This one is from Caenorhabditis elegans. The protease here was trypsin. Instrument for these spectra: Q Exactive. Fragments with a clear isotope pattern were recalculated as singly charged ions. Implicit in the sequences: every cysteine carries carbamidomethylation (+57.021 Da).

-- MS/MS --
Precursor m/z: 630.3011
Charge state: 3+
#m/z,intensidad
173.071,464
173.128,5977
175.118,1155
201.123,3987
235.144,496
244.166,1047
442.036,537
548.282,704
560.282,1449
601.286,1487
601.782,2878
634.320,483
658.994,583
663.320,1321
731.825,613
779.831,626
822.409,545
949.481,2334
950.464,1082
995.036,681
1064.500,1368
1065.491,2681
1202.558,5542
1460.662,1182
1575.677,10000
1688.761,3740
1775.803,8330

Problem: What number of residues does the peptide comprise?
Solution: 16 residues long.

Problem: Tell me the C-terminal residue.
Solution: R, that is, arginine.

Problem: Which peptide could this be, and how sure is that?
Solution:
#1 LSLNCVHDSSIN[Deamidated]ELMR	0.95

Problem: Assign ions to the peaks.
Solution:
  1575.677 y13
  1775.803 y15
  173.128 a2
  1202.558 y10
  201.123 b2
  1688.761 y14
  601.782 y10^2+
  1065.491 y9
  663.320 y5
  175.118 y1
  950.464 y8
  548.282 y4
  779.831 y13-NH3^2+

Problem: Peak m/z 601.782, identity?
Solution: The peak at m/z 601.782 is the ion y10^2+, which here means the last 10 residues (HDSSINELMR), charge 2+.